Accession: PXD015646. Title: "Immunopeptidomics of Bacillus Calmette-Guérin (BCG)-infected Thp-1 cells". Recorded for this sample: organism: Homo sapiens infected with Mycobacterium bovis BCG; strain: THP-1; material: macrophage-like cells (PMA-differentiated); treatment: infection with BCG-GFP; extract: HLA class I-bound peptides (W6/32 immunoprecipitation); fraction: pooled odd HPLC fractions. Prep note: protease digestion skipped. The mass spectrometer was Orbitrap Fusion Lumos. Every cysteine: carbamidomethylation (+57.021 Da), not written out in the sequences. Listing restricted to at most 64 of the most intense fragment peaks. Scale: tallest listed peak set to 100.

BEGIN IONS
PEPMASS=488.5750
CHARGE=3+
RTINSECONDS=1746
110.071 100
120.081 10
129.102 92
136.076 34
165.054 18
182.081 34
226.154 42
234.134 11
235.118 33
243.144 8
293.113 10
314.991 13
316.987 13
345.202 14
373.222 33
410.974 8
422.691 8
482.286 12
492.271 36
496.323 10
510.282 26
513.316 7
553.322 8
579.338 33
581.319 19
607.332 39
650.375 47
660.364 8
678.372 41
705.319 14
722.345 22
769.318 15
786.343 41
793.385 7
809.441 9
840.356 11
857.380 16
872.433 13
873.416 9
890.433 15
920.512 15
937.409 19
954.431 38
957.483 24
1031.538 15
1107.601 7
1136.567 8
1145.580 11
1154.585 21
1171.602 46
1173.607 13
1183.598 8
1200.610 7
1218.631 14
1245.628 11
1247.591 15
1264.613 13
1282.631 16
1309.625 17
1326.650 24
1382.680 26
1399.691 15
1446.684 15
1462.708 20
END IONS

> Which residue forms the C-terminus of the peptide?
That is tyrosine (Y).

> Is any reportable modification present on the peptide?
Yes, it bears oxidation on M10.

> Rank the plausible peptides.
HPKFPAGGKM(+15.99)SQY
Assignment confidence: 0.99

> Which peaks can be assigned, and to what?
ion	m/z
y1	182.081
y7	786.343
y8	857.380
y9	954.431
y12	1326.650
b2	235.118
b4	510.282
b5	607.332
b6	678.372
b9	920.512
b11	1154.585
b12	1282.631
y2-17	293.113
y7-64	722.345
y7-17	769.318
y8-64	793.385
y8-17	840.356
y9-64	890.433
y9-17	937.409
y12-17	1309.625
b3-18	345.202
b4-18	492.271
b6-18	660.364
b11-18	1136.567
b12-64	1218.631
b12-18	1264.613
a4	482.286
a5	579.338
a6	650.375
int. PK	226.154
int. GGK	243.144
int. PKF	373.222
imm. H	110.071
imm. F	120.081
imm. Y	136.076

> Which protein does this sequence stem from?
NADH-cytochrome b5 reductase 3 (CYB5R3, P00387, Homo sapiens), residues 118 to 130.